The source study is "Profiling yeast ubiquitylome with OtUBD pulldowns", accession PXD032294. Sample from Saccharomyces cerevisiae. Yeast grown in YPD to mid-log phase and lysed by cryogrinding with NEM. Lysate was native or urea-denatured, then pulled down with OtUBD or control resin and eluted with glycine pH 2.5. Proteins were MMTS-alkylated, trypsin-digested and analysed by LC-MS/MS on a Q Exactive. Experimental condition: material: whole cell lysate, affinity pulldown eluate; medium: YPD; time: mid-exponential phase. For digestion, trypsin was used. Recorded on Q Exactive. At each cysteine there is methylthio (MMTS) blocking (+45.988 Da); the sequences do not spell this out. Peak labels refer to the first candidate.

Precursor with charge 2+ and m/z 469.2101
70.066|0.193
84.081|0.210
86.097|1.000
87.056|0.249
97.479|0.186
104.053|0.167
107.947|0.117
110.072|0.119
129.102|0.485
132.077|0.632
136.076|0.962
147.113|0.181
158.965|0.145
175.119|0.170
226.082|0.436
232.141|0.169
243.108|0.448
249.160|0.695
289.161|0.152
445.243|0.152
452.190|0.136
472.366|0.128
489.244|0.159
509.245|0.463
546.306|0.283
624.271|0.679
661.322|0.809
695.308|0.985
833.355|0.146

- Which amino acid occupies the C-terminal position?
  It is arginine (R).

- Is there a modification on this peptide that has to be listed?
  No reportable modification.

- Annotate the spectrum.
  a1 87.056
immonium Y 136.076
y1 175.119
b2-NH3 226.082
y2 232.141
b2 243.108
y4 509.245
y5 624.271
y6 695.308

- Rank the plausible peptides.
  {"NQADNYGR": "secure, 99%"}

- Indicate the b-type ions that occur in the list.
  b2.

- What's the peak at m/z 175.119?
  The signal at m/z 175.119 is annotated y1: the last residue (R), charge 1+.

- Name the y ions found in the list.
  y1, y2, y4, y5 and y6.